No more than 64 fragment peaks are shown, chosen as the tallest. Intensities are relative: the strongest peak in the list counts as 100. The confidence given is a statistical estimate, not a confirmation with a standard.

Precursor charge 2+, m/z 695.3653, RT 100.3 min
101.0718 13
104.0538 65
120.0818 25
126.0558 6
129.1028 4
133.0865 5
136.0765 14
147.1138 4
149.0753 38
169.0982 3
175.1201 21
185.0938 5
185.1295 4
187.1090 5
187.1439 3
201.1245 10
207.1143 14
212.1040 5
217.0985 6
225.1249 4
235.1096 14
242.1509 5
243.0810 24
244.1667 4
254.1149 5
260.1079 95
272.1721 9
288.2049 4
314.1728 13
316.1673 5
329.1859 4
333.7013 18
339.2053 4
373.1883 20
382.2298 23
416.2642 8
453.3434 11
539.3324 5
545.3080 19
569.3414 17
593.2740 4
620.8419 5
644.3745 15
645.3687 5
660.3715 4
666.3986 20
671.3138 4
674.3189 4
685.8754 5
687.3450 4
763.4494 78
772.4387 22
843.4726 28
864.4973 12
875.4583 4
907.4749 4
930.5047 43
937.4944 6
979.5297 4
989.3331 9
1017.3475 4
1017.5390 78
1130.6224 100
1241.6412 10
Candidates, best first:
1. MQLSSAQVEQLR [confident, 99%]
Elemental formula: C57H100N18O20S
Monoisotopic mass: 1388.7082 Da
Mass error: +5.6 ppm
From protein: Transmembrane 9 superfamily member 1 (TM9SF1, O15321)
Location: 109-120
Measured neutral mass: 1388.716 Da
Residues whose order the peaks leave open: M1-Q2
Assignments:
101.0718 13 imm Q
104.0538 65 imm M
120.0818 25 ?
126.0558 6 ?
129.1028 4 ?
133.0865 5 ?
136.0765 14 ?
147.1138 4 ?
149.0753 38 ?
169.0982 3 ?
175.1201 21 y1
185.0938 5 ?
185.1295 4 ?
187.1090 5 ?
187.1439 3 ?
201.1245 10 int. LS
207.1143 14 ?
212.1040 5 ?
217.0985 6 ?
225.1249 4 ?
235.1096 14 ?
242.1509 5 int. QL
243.0810 24 b2-NH3
244.1667 4 ?
254.1149 5 ?
260.1079 95 b2
272.1721 9 ?
288.2049 4 y2
314.1728 13 ?
316.1673 5 ?
329.1859 4 int. QLS
333.7013 18 ?
339.2053 4 ?
373.1883 20 b3
382.2298 23 ?
416.2642 8 y3
453.3434 11 ?
539.3324 5 ?
545.3080 19 y4
569.3414 17 ?
593.2740 4 ?
620.8419 5 y11-H2O(2+)
644.3745 15 y5
645.3687 5 ?
660.3715 4 ?
666.3986 20 ?
671.3138 4 ?
674.3189 4 ?
685.8754 5 ?
687.3450 4 ?
763.4494 78 ?
772.4387 22 y6
843.4726 28 y7
864.4973 12 ?
875.4583 4 ?
907.4749 4 ?
930.5047 43 y8
937.4944 6 ?
979.5297 4 ?
989.3331 9 ?
1017.3475 4 ?
1017.5390 78 y9
1130.6224 100 y10
1241.6412 10 ?

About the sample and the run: The sample derives from Homo sapiens. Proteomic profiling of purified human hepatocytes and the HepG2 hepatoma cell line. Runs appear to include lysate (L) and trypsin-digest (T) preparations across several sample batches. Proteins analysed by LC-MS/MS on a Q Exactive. Sample conditions: method: Q Exactive, LC-MS/MS. For these spectra the fragmentation method was HCD.